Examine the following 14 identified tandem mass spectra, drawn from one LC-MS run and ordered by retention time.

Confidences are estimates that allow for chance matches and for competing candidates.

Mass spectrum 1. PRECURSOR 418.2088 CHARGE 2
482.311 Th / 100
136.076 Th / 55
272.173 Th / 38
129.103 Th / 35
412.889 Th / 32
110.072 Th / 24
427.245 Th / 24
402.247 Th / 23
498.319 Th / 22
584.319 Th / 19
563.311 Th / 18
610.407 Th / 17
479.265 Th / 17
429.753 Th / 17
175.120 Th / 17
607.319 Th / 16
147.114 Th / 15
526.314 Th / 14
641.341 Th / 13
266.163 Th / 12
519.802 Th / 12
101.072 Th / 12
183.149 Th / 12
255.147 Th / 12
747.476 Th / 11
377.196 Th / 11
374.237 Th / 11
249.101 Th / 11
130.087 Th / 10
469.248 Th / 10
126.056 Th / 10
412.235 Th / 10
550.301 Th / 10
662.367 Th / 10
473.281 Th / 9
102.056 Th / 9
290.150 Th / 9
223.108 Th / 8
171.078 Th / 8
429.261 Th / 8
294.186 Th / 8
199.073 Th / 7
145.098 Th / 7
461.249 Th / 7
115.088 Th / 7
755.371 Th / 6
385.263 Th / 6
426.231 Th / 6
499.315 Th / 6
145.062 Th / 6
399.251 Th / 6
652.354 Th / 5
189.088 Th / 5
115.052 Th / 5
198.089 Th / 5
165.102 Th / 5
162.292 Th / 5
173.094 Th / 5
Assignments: y1 147.114, y2 294.186, y4 479.265, y5 550.301, y6 607.319, b2 115.052, y1-H2O 129.103, y1-NH3 130.087, Q immonium 101.072
First choice: GGNGAGQFK
ID confidence: very likely
Not ruled out: nothing close
Bond coverage: 6 of 8; Protein: Stage 0 sporulation protein A homolog (SAMN02745219_00214, A0A1M6ANN2); Location: 143-151

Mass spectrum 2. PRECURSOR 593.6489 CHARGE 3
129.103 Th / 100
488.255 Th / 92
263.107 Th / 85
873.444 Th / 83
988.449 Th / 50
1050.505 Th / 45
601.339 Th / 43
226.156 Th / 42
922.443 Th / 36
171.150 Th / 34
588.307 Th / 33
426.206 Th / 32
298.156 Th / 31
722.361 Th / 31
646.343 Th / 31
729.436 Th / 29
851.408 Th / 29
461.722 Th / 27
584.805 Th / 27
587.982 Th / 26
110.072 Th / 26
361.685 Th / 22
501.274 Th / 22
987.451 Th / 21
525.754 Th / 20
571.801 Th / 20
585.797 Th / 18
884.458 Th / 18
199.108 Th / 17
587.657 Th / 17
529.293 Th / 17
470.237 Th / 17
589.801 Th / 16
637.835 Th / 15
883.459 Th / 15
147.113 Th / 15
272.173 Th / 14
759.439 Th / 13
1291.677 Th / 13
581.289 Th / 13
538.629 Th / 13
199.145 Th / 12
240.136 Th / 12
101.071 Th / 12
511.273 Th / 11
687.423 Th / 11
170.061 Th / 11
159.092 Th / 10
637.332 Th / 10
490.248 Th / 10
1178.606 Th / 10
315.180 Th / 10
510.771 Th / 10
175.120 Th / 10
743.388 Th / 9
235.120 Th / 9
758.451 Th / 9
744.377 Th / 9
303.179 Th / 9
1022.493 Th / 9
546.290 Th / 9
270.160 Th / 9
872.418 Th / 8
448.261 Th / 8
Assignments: y2 263.107, y4 488.255, y5 601.339, y6 729.436, y9^2 529.293, b6 722.361, b6^2 361.685, b7 851.408, b7^2 426.206, b8 922.443, b8^2 461.722, b9 1050.505, b9^2 525.754, b10 1178.606, b10^2 589.801, b11 1291.677, b11^2 646.343, y2-CH4SO 199.108, b10-NH3^2 581.289, b11-H2O^2 637.332, b11-NH3^2 637.835, internal PK 226.156, Q immonium 101.071, H immonium 110.072
First choice: LRHEADEAQKIPKPM[+15.9949]
ID confidence: near certain
Not ruled out: nothing close
Bond coverage: 7 of 14; Protein: Uncharacterized protein (SAMN02745219_00898, A0A1M6DG44); Location: 46-60

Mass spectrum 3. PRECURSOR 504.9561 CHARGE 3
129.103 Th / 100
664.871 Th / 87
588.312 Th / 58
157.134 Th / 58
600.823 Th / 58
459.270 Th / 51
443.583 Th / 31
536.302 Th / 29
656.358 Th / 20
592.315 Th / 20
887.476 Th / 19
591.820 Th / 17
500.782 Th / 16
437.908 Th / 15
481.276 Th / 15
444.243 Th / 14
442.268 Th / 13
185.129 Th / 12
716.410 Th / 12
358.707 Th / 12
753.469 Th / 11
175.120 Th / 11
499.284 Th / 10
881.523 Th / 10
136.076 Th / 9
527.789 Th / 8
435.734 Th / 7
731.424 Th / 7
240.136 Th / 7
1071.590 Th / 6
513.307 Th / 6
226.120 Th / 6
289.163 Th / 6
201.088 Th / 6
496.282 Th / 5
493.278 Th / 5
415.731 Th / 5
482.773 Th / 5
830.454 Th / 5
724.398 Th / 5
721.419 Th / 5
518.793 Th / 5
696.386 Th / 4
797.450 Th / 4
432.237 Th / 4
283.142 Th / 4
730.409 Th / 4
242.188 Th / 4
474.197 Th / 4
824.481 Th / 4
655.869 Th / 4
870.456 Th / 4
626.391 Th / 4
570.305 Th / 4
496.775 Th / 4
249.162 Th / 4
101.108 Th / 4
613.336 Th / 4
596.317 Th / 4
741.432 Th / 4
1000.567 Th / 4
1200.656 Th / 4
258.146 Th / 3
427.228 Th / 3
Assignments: y1 175.120, y2 289.163, y4 459.270, y5 588.312, y6 716.410, y6^2 358.707, y7 830.454, y7^2 415.731, y8 887.476, y8^2 444.243, y9 1000.567, y9^2 500.782, y10 1071.590, y10^2 536.302, y11^2 600.823, y12^2 664.871, y12^3 443.583, y13^2 721.419, y13^3 481.276, b2 185.129, b4 442.268, b5 513.307, b6 626.391, b8 797.450, y5-H2O 570.305, y8-NH3 870.456, y10-NH3^2 527.789, y11-H2O^2 591.820, y11-NH3^2 592.315, y12-H2O^2 655.869, y12-NH3^2 656.358, b5-NH3 496.282, b10-H2O^2 518.793, a2 157.134, prec-NH3^3 499.284, internal EA 201.088, internal KE-H2O 240.136, internal LK 242.188, internal KE 258.146, K immonium 101.108
First choice: ALKEALGNKEGINR
ID confidence: near certain
Not ruled out: nothing close
Bond coverage: 12 of 13; Protein: Imidazoleglycerol-phosphate dehydratase (hisB, A0A1M6IUN1); Location: 83-96

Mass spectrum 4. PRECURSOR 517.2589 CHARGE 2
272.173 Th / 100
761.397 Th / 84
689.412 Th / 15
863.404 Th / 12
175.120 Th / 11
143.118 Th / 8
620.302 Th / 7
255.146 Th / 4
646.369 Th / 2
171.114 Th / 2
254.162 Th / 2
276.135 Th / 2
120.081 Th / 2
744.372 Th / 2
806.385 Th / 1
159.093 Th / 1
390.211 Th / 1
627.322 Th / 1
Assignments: y3 390.211, y5 620.302, y6 806.385, y7 863.404, b2 171.114, a2 143.118, W immonium 159.093
First choice: AVGWTEQRS
ID confidence: very likely
Not ruled out: nothing close
Bond coverage: 4 of 8; Protein: Antitoxin HicB (SAMN02745219_01912, A0A1M6H3H6); Location: 113-121

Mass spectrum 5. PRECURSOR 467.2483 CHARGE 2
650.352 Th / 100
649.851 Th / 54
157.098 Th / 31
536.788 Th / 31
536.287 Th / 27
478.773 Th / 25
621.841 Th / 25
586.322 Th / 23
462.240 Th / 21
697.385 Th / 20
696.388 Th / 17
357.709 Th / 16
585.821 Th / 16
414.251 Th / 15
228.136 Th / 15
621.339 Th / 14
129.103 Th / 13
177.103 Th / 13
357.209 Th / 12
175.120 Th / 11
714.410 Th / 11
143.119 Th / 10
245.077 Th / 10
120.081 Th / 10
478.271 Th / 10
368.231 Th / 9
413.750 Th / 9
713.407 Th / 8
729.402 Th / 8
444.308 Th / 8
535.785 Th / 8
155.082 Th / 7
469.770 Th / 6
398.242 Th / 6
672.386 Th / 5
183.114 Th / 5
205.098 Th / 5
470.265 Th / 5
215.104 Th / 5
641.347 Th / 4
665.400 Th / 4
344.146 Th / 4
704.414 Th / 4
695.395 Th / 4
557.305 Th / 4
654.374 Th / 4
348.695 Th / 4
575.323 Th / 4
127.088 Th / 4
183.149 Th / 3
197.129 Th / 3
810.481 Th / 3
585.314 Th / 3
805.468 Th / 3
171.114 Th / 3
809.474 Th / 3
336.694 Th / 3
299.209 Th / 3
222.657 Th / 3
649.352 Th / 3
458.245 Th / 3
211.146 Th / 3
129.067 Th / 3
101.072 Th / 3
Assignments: y4 462.240, y5 575.323, y6 672.386, y6^2 336.694, y7 729.402, b2 205.098, y1-H2O 129.103, y4-CH4SO 398.242, y7-CH4SO 665.400, a2 177.103, prec-H2O^2 458.245, F immonium 120.081
First choice: GFGPLPAM[+15.9949]K
ID confidence: very likely
Not ruled out: nothing close
Bond coverage: 4 of 8

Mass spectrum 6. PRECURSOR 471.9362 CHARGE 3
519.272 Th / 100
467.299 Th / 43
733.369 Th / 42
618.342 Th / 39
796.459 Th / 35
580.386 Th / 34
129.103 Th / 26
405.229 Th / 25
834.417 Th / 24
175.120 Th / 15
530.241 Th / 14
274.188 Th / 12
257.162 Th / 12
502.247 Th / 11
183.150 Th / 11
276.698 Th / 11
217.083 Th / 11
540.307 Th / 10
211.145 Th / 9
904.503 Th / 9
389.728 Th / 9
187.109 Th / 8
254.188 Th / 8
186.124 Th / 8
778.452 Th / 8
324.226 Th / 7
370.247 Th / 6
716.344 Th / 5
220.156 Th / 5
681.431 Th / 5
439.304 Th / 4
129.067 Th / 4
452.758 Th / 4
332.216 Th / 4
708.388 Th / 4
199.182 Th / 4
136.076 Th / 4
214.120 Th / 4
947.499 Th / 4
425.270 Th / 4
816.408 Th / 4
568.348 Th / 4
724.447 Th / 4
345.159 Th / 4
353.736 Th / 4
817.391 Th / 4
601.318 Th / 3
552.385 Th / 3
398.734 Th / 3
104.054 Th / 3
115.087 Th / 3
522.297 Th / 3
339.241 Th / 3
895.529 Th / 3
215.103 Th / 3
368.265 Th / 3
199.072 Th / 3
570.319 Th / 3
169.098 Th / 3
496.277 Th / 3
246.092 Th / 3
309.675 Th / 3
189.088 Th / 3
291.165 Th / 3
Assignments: y1 175.120, y2 274.188, y3 405.229, y4 519.272, y5 618.342, y5^2 309.675, y6 733.369, y7 834.417, y8 947.499, b2 129.067, b3 257.162, b5 467.299, b6 580.386, b7 681.431, b8 796.459, b8^2 398.734, b9 895.529, y4-NH3 502.247, y5-NH3 601.318, y6-NH3 716.344, y7-H2O 816.408, y7-NH3 817.391, y10-H2O^2 570.319, b4-NH3^2 169.098, b7-H2O^2 332.216, b8-H2O 778.452, b8-H2O^2 389.728, a5 439.304, a6 552.385, internal PI-CO 183.150, internal GK 186.124, internal DV-CO 187.109, internal TD-CO 189.088, internal TD-H2O 199.072, internal PI 211.145, internal VN 214.120, internal DV 215.103, internal TD 217.083, internal NM 246.092, internal KPI 339.241, internal VNM 345.159, internal PILTD 540.307, M immonium 104.054
First choice: AGKPILTDVNMVR
ID confidence: near certain
Not ruled out: nothing close
Bond coverage: 10 of 12; Protein: Precorrin-8X methylmutase /cobalt-precorrin 8 methylmutase (SAMN02745219_00947, A0A1M6DKG9); Location: 68-80

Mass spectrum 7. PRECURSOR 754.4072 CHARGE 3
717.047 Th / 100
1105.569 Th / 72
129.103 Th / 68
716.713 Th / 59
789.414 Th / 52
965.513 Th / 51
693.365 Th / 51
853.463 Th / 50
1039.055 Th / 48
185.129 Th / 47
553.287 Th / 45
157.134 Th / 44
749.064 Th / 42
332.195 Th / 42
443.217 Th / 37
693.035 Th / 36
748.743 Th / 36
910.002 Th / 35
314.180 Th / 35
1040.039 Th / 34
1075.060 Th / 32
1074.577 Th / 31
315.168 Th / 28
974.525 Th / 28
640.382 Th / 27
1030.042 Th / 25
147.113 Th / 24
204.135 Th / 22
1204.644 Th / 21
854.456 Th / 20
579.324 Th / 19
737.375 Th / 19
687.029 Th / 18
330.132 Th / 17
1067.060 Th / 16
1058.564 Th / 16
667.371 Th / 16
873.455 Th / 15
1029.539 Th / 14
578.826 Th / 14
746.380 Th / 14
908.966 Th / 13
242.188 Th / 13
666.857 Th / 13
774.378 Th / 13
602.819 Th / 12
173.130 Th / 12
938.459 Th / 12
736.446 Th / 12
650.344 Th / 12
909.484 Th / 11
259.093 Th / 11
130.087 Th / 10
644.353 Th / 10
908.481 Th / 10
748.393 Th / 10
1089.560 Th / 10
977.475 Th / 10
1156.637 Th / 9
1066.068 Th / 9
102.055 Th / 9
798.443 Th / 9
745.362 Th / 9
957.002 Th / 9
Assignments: y1 147.113, y2 204.135, y3 332.195, y9 1105.569, y9^2 553.287, y10 1204.644, y10^2 602.819, y13^2 789.414, y14^2 853.463, y15^2 910.002, y16^2 974.525, y17^2 1039.055, y17^3 693.035, y18^2 1074.577, y18^3 716.713, b2 185.129, b4 443.217, b7 798.443, b10 1156.637, b10^2 578.826, b16^2 965.513, b17^2 1029.539, y1-H2O 129.103, y1-NH3 130.087, y3-NH3 315.168, y17-H2O^2 1030.042, b6-NH3 667.371, b16-NH3^2 957.002, a2 157.134, prec-H2O^3 748.393, internal LK 242.188, internal EE 259.093, internal AEE 330.132, internal PYRLED 774.378, E immonium 102.055, b10^2 iso1 579.324, y17^3 iso1 693.365, y18^3 iso1 717.047
First choice: IAEELKNMKVPYRLEDQGK
ID confidence: near certain
Not ruled out: nothing close
Bond coverage: 12 of 18; Protein: Flagellar M-ring protein (fliF, A0A6N7IN60); Location: 63-81

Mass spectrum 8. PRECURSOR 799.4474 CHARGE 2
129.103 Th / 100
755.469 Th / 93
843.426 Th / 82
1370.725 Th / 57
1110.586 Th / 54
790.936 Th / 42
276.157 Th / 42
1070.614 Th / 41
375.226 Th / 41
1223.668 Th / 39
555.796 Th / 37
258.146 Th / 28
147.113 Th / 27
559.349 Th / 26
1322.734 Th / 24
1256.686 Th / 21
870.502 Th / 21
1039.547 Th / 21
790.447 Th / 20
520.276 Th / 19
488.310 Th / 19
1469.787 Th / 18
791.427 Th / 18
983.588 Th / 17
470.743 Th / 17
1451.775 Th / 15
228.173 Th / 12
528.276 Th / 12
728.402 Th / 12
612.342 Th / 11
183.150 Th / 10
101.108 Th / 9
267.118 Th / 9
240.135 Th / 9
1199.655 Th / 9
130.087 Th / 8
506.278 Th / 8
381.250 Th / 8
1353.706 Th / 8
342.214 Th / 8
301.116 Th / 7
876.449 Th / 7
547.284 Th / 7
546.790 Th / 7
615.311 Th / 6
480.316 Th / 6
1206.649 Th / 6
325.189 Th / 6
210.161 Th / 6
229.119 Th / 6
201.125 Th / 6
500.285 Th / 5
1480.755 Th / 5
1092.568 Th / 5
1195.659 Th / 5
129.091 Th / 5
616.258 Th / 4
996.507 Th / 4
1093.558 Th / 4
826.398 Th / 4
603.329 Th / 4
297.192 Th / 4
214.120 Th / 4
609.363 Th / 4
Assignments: y1 147.113, y2 276.157, y3 375.226, y4 488.310, y5 559.349, y7 755.469, y8 870.502, y9 983.588, y10 1070.614, y11 1199.655, y12 1256.686, y13 1370.725, y14 1469.787, b2 228.173, b3 342.214, b5 528.276, b6 615.311, b7 728.402, b8 843.426, b9^2 470.743, b10 1039.547, b10^2 520.276, b11 1110.586, b11^2 555.796, b12 1223.668, b12^2 612.342, b13 1322.734, b14 1451.775, y1-H2O 129.103, y1-NH3 130.087, y2-H2O 258.146, y13-NH3 1353.706, b2-H2O 210.161, b3-NH3 325.189, b8-NH3 826.398, b11-H2O 1092.568, b11-NH3 1093.558, b11-H2O^2 546.790, b11-NH3^2 547.284, b12-NH3 1206.649, b12-H2O^2 603.329, a1 101.108, a5 500.285, prec-H2O^2 790.447, prec-NH3^2 790.936, internal SL 201.125, internal VN 214.120, internal LD 229.119, internal NGE 301.116, internal PVAL 381.250, internal PVALVE 609.363
First choice: KVNGESLDPVALVEK
ID confidence: near certain
Not ruled out: nothing close
Bond coverage: 14 of 14; Protein: Argininosuccinate synthase (argG, A0A1M6J1U4); Location: 228-242

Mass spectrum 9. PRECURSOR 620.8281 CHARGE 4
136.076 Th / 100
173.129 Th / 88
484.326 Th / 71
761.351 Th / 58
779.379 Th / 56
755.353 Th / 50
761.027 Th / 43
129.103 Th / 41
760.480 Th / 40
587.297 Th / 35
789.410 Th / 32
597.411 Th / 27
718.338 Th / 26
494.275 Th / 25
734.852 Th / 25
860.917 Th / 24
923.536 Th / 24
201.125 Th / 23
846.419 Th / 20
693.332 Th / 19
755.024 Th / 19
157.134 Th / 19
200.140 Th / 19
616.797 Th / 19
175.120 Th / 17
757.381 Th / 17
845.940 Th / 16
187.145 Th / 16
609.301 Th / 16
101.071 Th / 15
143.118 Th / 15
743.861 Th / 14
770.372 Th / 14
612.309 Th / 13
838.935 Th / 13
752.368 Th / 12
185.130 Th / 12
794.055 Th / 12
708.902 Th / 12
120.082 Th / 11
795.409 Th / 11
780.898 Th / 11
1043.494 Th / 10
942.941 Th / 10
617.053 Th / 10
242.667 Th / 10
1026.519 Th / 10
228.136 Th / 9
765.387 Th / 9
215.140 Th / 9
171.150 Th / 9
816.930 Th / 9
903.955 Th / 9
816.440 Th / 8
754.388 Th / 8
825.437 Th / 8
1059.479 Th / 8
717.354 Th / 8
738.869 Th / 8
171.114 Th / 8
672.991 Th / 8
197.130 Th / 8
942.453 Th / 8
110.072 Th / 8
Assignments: y1 175.120, y4 484.326, y4^2 242.667, y5 597.411, y6 760.480, y7 923.536, b6 757.381, b10^2 587.297, b12^2 693.332, b13^2 743.861, b14^2 779.379, b15^2 860.917, b16^2 942.453, b13-H2O^2 734.852, b14-H2O^2 770.372, H immonium 110.072, Y immonium 136.076
First choice: RYGKDHPVGYPDTAYYLPVIR
ID confidence: very likely
Not ruled out: nothing close
Bond coverage: 9 of 20; Protein: CO-methylating acetyl-CoA synthase (SAMN02745219_00980, A0A1M6DN89); Location: 49-69

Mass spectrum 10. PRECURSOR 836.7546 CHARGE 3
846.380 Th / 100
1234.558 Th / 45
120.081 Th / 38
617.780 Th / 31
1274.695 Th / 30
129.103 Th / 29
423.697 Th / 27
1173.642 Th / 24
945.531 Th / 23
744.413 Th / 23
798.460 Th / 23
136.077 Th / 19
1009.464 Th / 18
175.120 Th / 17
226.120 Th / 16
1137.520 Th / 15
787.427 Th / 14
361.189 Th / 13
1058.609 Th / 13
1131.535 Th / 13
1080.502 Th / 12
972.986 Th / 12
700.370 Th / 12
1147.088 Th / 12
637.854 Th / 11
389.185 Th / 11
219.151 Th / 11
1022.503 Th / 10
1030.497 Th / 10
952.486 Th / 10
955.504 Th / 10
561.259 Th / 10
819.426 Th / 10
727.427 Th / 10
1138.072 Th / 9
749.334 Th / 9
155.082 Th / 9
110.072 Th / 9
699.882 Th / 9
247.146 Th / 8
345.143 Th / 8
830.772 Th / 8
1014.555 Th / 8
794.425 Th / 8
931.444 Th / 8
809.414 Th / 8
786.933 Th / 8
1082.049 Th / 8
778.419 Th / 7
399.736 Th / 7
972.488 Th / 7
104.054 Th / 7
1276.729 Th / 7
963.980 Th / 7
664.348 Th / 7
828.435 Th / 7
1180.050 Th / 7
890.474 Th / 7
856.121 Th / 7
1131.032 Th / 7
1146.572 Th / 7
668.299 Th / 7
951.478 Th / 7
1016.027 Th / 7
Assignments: y1 175.120, y5 561.259, y7 749.334, y8 846.380, y8^2 423.697, y11 1137.520, y12 1234.558, y12^2 617.780, y13^2 668.299, b6 727.427, b7 798.460, b7^2 399.736, b8 945.531, b9 1058.609, b10 1173.642, b11 1274.695, b11^2 637.854, internal PG 155.082, internal PGA 226.120, internal PGAY 389.185, M immonium 104.054, F immonium 120.081, Y immonium 136.077
First choice: FNRPVLAFIDTPGAYPGMGAEER
ID confidence: near certain
Not ruled out: nothing close
Bond coverage: 11 of 22; Protein: Acetyl-coenzyme A carboxylase carboxyl transferase subunit alpha (accA, A0A1M6K6R8); Location: 147-169

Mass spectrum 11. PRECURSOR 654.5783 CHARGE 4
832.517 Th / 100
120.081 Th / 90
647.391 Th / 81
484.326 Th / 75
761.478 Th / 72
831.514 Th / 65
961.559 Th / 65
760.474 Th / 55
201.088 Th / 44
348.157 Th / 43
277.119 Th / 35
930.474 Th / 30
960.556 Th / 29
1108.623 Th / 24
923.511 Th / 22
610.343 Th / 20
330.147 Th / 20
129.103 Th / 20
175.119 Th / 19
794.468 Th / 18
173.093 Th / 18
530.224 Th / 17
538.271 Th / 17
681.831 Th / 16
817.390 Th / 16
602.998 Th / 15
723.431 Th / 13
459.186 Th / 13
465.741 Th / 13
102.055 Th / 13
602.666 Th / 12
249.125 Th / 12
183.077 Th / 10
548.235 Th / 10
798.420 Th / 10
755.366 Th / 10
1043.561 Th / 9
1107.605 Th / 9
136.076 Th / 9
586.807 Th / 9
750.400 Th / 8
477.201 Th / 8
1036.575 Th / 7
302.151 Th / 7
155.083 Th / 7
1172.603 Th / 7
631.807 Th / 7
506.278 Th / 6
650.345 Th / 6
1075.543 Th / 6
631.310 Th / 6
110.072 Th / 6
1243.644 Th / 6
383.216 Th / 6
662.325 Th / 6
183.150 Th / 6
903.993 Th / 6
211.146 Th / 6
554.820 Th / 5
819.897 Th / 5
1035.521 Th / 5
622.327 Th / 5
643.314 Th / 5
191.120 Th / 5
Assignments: y1 175.119, y8 1075.543, y8^2 538.271, y10^2 631.310, y11^2 681.831, y12^2 755.366, b6 750.400, b9 1035.521, y8-CH4SO^2 506.278, E immonium 102.055, H immonium 110.072, F immonium 120.081, y10^2 iso1 631.807
First choice: WLHVVDLDGAFTGEPKNWDM[+15.9949]IR
ID confidence: very likely
Not ruled out: nothing close
Bond coverage: 7 of 21; Protein: 1-(5-phosphoribosyl)-5-[(5-phosphoribosylamino)methylideneamino] imidazole-4-carboxamide isomerase (hisA, A0A1M6IUJ5); Location: 46-67
Apparently also in the isolation window: EAFEALYPLVR [z=2] - b2 201.088, b3 348.157, b4 477.201, y4 484.326, b5 548.235, y5 647.391, y6 760.474, y7 831.514, y8 960.556

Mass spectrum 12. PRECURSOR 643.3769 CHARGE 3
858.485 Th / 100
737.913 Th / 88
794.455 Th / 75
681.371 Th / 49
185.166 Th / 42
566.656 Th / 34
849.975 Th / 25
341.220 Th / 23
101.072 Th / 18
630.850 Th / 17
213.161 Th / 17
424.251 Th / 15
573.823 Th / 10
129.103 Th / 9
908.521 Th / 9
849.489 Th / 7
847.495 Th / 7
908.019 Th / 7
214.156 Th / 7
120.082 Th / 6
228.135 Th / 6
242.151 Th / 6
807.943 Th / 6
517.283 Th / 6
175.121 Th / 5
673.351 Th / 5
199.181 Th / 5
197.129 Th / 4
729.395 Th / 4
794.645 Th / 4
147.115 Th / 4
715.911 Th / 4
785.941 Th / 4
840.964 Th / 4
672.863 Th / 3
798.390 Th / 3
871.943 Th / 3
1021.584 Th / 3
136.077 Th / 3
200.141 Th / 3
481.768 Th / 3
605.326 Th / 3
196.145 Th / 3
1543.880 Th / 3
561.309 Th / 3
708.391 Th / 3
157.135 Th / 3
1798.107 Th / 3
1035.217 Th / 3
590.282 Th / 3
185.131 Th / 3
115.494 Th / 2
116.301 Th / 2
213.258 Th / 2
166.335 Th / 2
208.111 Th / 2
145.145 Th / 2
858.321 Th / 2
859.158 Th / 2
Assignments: y1 175.121, y6 847.495, y6^2 424.251, y7^2 481.768, y8^2 517.283, y9^2 573.823, y10^2 630.850, y11^2 681.371, y12^2 737.913, y13^2 794.455, y14^2 858.485, y15^2 908.019, b2 213.161, b3 341.220, y11-NH3^2 672.863, y12-NH3^2 729.395, y13-NH3^2 785.941, y14-NH3^2 849.975, a2 185.166, internal LA-CO 157.135, internal LA 185.131, internal VQ-CO 200.141, internal QI-CO 214.156, internal VQ 228.135, internal QI 242.151, Q immonium 101.072, F immonium 120.082, y15^2 iso1 908.521
First choice: LVQIITNLADQIQRFR
ID confidence: near certain
Not ruled out: nothing close
Bond coverage: 11 of 15; Protein: DNA-binding transcriptional regulator, GntR family (SAMN02745219_00758, A0A1M6CUF7); Location: 155-170

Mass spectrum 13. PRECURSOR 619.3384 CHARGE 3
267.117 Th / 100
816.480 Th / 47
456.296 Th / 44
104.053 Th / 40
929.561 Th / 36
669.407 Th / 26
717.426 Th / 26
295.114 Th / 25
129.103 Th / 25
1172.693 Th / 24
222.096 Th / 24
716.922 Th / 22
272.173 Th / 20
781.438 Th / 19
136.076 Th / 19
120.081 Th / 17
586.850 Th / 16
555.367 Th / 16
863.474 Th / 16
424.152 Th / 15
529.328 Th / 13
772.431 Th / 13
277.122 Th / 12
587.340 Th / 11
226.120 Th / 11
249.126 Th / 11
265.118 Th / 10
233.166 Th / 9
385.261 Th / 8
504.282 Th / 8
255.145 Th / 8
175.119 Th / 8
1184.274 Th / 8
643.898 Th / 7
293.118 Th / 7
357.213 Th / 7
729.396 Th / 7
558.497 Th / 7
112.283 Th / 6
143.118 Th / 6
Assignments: y1 175.119, y2 272.173, y3 385.261, y4 456.296, y5 555.367, y6 669.407, y7 816.480, y8 929.561, y9^2 529.328, y10 1172.693, y10^2 586.850, y12^2 716.922, y13^2 781.438, b2 295.114, b3 424.152, y2-NH3 255.145, y13-H2O^2 772.431, a2 267.117, internal EF-CO 249.126, internal EF 277.122, internal IDK 357.213, internal FIDK 504.282, M immonium 104.053, F immonium 120.081, Y immonium 136.076, y12^2 iso1 717.426
First choice: MYEFIDKLFNVALPR
ID confidence: very likely
Not ruled out: nothing close
Bond coverage: 12 of 14; Protein: Large ribosomal subunit protein uL5 (rplE, A0A1M6G908); Location: 96-110

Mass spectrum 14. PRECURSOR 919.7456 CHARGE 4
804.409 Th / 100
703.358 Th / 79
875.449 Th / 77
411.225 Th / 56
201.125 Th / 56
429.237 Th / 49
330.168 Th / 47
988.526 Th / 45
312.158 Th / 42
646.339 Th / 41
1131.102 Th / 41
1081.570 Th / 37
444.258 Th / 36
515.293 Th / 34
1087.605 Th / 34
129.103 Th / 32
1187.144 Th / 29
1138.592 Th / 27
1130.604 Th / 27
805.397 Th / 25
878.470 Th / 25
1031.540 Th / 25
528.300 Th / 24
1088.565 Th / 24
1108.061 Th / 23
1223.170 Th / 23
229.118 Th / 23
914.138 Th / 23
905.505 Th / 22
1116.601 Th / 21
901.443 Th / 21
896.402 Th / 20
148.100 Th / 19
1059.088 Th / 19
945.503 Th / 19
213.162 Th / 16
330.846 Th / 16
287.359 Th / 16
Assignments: y4 444.258, y5 515.293, y6 646.339, y7 703.358, y8 804.409, y9 875.449, y10 988.526, y11 1087.605, b2 229.118, b3 330.168, b4 429.237, b5 528.300, b3-H2O 312.158, b4-H2O 411.225, a2 201.125, internal LV 213.162
First choice: DLTVVVEDQETQKLMKEKFDLVVLATGMAPATR
ID confidence: very likely
Not ruled out: nothing close
Bond coverage: 12 of 32; Protein: Quinone-modifying oxidoreductase subunit QmoA (SAMN02745219_03059, A0A1M6L541); Location: 325-357

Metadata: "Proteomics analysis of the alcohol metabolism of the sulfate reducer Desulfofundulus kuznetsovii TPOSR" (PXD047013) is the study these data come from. The sample material stems from Desulfofundulus sp. TPOSR. Experimental condition: strain: TPOSR (DSM 110707); genome: GCF_011393055.1; material: cells; treatment: lactate (20 mM) as electron donor; time: mid-exponential phase. Cleaved with trypsin. Spectra from Orbitrap Exploris 480, fragmentation method HCD.